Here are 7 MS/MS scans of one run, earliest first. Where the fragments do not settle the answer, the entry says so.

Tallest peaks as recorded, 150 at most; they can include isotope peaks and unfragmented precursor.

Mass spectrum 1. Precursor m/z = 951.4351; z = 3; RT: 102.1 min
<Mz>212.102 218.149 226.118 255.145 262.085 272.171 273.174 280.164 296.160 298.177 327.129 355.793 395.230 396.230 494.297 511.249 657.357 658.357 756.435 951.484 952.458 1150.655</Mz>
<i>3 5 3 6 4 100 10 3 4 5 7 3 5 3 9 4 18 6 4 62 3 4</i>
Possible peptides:
1) NDDVC[+57.0215]VDMVQASIAYGYEYLGNTPR at M+2 (55%)
Fragment annotation: 272.171 y2, 657.357 y6, 273.174 y2 M+1, 658.357 y6 M+1, 255.145 y2-NH3

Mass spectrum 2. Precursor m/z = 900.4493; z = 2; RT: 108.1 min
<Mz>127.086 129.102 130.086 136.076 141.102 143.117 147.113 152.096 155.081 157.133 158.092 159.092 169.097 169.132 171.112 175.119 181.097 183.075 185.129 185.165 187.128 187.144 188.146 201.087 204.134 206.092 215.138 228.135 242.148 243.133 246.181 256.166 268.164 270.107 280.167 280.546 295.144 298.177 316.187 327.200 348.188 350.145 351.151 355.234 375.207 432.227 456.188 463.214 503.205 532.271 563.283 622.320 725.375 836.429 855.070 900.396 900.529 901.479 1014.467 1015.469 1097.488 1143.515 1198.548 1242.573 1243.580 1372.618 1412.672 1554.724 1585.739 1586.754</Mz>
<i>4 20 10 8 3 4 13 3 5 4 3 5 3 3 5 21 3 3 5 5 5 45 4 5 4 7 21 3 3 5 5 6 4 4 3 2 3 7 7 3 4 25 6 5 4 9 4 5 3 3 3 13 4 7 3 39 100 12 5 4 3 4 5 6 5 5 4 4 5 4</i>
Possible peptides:
1) TITLEVESSDTIENVK plus a sodium ion in place of a proton (+21.982 Da), site not determined (90%)
Fragment annotation: 187.144 a2, 215.138 b2, 129.102 y1-H2O, 147.113 y1, 130.086 y1-NH3, 298.177 b3-H2O, 316.187 b3, 1242.573 y11, 1198.548 b11, 246.181 y2, 1243.580 y11 M+1, 1014.467 y9, 1585.739 y14, 1143.515 y10, 1586.754 y14 M+1, 1015.469 y9 M+1, 1554.724 b14, 188.146 a2 M+1, 1097.488 b10

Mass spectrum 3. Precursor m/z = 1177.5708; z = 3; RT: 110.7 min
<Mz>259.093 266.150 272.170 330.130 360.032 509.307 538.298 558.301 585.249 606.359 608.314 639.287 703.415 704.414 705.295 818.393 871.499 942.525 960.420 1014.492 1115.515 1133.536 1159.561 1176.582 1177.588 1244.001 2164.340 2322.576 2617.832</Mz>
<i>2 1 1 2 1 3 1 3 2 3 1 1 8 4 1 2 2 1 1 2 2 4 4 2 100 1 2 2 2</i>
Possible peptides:
1) AM[+15.9949]HAASPPPAEEAEEEEAAAAASPAIAAPAPPPPAPK at M+2 (60%)
Fragment annotation: 703.415 y7, 704.414 y7 M+1, 509.307 y5, 606.359 y6, 330.130 internal AEE, 871.499 y9, 585.249 b6, 942.525 y10, 266.150 internal PPA

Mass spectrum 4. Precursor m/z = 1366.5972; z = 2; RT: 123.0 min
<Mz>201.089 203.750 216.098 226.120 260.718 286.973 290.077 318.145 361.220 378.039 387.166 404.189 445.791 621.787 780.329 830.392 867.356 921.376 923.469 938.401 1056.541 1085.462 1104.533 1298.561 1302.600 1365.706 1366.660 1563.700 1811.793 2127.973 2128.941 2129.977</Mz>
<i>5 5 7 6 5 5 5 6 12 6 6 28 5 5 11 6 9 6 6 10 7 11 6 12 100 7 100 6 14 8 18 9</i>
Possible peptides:
1) ESTSGAAPGYGGGGGGGLGGVFASGGFDNDR at M+1 (60%)
Fragment annotation: 404.189 y3, 1298.561 y13, 780.329 y7, 1085.462 y10, 938.401 y9, 867.356 y8, 2127.973 y24, 216.098 internal SGA, 226.120 internal APG, 921.376 y9-NH3, 387.166 y3-NH3, 318.145 internal PGY

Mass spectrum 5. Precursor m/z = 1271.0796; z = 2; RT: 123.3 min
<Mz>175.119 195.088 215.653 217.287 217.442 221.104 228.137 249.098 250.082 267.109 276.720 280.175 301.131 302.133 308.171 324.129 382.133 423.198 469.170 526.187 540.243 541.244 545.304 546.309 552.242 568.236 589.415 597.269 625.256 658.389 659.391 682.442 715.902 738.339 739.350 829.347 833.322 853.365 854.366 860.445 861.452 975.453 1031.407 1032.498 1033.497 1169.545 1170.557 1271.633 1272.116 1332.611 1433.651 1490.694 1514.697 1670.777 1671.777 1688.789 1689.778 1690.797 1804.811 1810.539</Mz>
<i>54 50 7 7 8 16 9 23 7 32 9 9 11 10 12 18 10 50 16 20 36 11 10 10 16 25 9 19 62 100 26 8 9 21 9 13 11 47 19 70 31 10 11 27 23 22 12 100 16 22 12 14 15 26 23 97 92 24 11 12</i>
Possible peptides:
1) VSDEHGIDPTGTYHGDSDLQLER (99%)
Elemental formula: C106H161N31O42; From protein: Tubulin beta-1/beta-2 chain (TUBB1, P04690); Protein's organism: Chlamydomonas reinhardtii
Fragment annotation: 658.389 y5, 1688.789 y15, 1689.778 y15 M+1, 860.445 y7, 625.256 b6, 175.119 y1, 195.088 internal HG, 423.198 internal HGID, 853.365 b8, 540.243 a5, 267.109 internal EH, 861.452 y7 M+1, 1032.498 y9, 1670.777 y15-H2O, 659.391 y5 M+1, 568.236 b5, 1671.777 y15-H2O M+1, 1033.497 y9 M+1, 249.098 internal EH-H2O, 1332.611 y11, 1169.545 y10, 738.339 b7, 854.366 b8 M+1, 324.129 internal EHG, 469.170 internal SDEH, 1490.694 y13, 308.171 internal HGI, 1433.651 y12, 1170.557 y10 M+1, 301.131 internal YH, 541.244 a5 M+1, 545.304 y4, 382.133 internal DEH

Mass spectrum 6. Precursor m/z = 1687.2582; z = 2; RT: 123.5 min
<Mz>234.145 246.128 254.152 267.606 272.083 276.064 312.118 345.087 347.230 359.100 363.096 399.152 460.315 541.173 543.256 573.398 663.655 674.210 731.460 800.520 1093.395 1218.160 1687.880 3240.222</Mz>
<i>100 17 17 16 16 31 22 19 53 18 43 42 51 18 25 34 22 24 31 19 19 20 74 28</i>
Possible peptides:
1) EAESC[+57.0215]DC[+57.0215]LQGFQVC[+57.0215]HSLGGGTGSGM[+15.9949]GTLLISK at M+1 (55%)
Fragment annotation: 234.145 y2, 347.230 y3, 460.315 y4, 363.096 internal SC[+57.0215]D, 399.152 b4-H2O, 573.398 y5, 276.064 internal C[+57.0215]D, 674.210 b6-H2O, 312.118 b3-H2O, 345.087 internal SC[+57.0215]D-H2O, 1093.395 b9

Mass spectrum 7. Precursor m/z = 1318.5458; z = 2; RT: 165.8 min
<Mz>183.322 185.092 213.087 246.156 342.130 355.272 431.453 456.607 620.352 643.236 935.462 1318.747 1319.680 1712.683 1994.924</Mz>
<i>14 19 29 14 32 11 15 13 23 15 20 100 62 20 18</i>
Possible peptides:
1) PDEWDPALMGDDEDDEADFINAR (90%)
Elemental formula: C111H158N28O45S; From protein: Nucleoside diphosphate kinase 6 (CHLRE_16g654300v5, Q69B19); Protein's organism: Chlamydomonas reinhardtii
Fragment annotation: 342.130 b3, 213.087 b2, 620.352 y5, 1712.683 y15, 935.462 y8, 185.092 a2, 643.236 b5, 246.156 y2

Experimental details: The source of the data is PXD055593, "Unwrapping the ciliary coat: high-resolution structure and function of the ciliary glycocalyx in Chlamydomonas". Species of origin: Chlamydomonas reinhardtii. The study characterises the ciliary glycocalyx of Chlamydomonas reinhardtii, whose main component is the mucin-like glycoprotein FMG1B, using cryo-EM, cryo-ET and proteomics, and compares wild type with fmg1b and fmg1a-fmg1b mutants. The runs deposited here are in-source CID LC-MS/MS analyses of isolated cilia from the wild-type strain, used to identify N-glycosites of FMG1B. Isolated cilia lysed in Tris/SDS buffer with sonication, 60 µg protein digested with trypsin and desalted; nano-LC on a 50 cm C18 column, Q Exactive HF, in-source collision-induced dissociation MS/MS for N-glycopeptide identification. Recorded for this sample: strain: M32; genotype: wild type; material: isolated cilia. The digestion used trypsin. Measured on Q Exactive HF (HCD).